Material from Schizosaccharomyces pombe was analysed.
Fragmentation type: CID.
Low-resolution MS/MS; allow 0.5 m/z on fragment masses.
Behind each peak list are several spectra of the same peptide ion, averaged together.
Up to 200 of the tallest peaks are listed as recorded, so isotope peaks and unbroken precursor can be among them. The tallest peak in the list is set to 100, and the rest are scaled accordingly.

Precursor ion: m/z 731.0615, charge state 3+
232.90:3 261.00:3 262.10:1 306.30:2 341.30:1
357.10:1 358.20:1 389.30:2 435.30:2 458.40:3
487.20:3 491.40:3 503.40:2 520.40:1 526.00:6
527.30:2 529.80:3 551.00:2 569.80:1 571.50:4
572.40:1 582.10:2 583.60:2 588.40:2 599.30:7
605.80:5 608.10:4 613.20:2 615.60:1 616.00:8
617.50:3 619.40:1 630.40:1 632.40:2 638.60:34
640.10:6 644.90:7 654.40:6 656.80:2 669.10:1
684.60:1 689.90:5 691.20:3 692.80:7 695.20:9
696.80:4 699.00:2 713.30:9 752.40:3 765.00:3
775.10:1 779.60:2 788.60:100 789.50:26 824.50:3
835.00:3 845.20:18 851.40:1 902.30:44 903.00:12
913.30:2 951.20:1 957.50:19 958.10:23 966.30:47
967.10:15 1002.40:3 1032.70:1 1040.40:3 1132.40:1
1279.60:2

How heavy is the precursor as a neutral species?
From (m/z − 1.00728) × 3 we get 2190.163 Da.

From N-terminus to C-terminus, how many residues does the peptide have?
Length: 19 residues.

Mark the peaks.
261.00,b2
526.00,y14^3+
529.80,b9-18^2+
599.30,b5-17
616.00,b5
695.20,y6
713.30,b6
752.40,y7
788.60,y14^2+
845.20,y15^2+
902.30,y16^2+
913.30,b8
957.50,y17-17^2+ or y17-18^2+
966.30,y17^2+
1002.40,y9

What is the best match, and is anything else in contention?
LFQNLPTVYILHGGFSAWK
Assignment confidence: firm, 99%

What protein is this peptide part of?
Dual specificity phosphatase ibp1 (ibp1, Q8WZK3), residues 107 to 125.